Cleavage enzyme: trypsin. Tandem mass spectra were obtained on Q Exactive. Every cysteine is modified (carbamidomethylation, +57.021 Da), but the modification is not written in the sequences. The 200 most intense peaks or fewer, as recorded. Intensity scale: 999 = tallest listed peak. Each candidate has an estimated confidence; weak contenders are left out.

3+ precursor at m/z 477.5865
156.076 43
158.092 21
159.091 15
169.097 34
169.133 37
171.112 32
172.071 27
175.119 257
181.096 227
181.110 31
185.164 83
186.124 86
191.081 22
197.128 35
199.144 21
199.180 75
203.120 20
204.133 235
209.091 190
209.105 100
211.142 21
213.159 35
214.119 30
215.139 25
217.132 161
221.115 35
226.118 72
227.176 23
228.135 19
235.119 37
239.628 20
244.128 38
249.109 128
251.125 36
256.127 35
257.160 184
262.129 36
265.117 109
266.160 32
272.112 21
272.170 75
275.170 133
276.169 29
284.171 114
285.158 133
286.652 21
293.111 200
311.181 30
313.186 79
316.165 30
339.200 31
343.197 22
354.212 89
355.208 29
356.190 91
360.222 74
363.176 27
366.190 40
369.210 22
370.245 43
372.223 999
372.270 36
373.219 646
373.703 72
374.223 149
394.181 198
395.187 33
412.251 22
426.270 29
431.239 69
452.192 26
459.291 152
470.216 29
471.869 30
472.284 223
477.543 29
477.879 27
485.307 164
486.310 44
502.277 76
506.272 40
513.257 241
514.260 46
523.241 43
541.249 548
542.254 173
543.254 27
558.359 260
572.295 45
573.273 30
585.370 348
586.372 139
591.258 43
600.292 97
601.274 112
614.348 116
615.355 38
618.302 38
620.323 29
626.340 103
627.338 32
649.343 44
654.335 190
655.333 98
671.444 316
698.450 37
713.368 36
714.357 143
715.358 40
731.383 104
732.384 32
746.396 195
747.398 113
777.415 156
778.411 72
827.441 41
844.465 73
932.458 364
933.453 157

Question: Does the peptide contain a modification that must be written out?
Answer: No modification to report.

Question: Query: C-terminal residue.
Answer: It is lysine (K).

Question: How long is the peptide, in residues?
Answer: Its length is 14 residues.

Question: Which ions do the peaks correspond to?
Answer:
204.133	y2
275.170	y3
372.223	y4
485.307	y5
614.348	y6
777.415	y7
209.105	b2
394.181	b5
541.249	b6
654.335	b7
186.124	y2-H2O
257.160	y3-H2O
354.212	y4-H2O
262.129	b3-H2O
523.241	b6-H2O
181.110	a2
366.190	a5
513.257	a6
626.340	a7
226.118	internal PAG
339.200	internal IPAG
395.187	b5 iso1
486.310	y5 iso1
514.260	a6 iso1
542.254	b6 iso1
543.254	b6 iso2
615.355	y6 iso1
627.338	a7 iso1
655.333	b7 iso1
778.411	y7 iso1

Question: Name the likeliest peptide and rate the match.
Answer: HAAGGFIYEIPAGK, probability 0.99

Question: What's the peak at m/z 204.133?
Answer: It is y2 at m/z 204.133: the last 2 residues (GK), charge 1+.

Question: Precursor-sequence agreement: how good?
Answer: m/z (calc) = 477.5857; error = +1.6 ppm.

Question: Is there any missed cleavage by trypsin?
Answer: No.